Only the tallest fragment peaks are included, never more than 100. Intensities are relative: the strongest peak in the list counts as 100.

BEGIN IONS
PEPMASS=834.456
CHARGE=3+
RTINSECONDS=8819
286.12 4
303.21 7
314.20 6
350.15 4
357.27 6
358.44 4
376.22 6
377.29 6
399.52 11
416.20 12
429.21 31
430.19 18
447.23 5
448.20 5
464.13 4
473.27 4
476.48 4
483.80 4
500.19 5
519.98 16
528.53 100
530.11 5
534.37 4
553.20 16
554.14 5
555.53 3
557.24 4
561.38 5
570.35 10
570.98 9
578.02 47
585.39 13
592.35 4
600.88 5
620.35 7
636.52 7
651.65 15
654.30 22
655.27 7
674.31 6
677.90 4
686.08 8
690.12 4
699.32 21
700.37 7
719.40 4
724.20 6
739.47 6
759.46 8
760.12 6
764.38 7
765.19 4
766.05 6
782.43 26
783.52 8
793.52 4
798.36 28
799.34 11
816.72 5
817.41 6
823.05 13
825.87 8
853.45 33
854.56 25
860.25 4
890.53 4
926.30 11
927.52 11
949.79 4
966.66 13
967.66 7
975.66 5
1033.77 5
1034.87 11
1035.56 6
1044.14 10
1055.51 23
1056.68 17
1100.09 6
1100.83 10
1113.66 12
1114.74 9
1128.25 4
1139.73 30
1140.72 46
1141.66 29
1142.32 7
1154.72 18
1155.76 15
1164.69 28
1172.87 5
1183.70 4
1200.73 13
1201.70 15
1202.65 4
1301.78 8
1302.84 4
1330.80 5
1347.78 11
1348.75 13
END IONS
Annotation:
- b7++, 528.53
- b8++, 578.02
- y7+, 853.45
- b5+, 798.36
- y6+, 782.43
- b7+, 1055.51
- y5+, 654.30
- b4+, 699.32
- b8+, 1154.72
- b7+ M+1, 1056.68
- y4+, 553.20
- b9++, 651.65
- b8+ M+1, 1155.76
- b3+, 585.39
- y8+, 966.66
- y10+, 1200.73
- y3+, 416.20
- y9+, 1113.66
- b5+ M+1, 799.34
- y11+, 1347.78
- y9+ M+1, 1114.74
- b11-H2O++, 759.46
- b10-H2O++, 686.08
- y6+ M+1, 783.52
- b9+, 1301.78
- y8+ M+1, 967.66
- y2+, 303.21
- y6-H2O+, 764.38
- b4+ M+1, 700.37
- y5+ M+1, 655.27
- b17++, 1100.09
- y11++, 674.31
- y10++, 600.88
- y4+ M+1, 554.14
- b9+ M+1, 1302.84
- y6-H2O+ M+1, 765.19
Leading candidate: (+229.16)-QNLNVQEVFSFLAQTHLQR
Confidence: 99%
Mods: a TMT 6/10/11-plex tag on the N-terminus | Theoretical neutral mass: 2500.3389 Da | Share of listed intensity explained: 50% | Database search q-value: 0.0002 | Neutral mass: 2500.346 Da | Order taken from the database: Q1-L3, Q6-E7, Q18-R19

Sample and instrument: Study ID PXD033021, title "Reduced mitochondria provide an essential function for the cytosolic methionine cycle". The sample was prepared from Paratrimastix pyriformis. Recorded for this sample: material: cells; tmt channels: differential centrifugation subcellular fractions (LOPIT). Proteins were proteolysed with trypsin. Fragment spectra were generated by CID and measured on Orbitrap Fusion. Fragment m/z values are accurate only to about 0.5.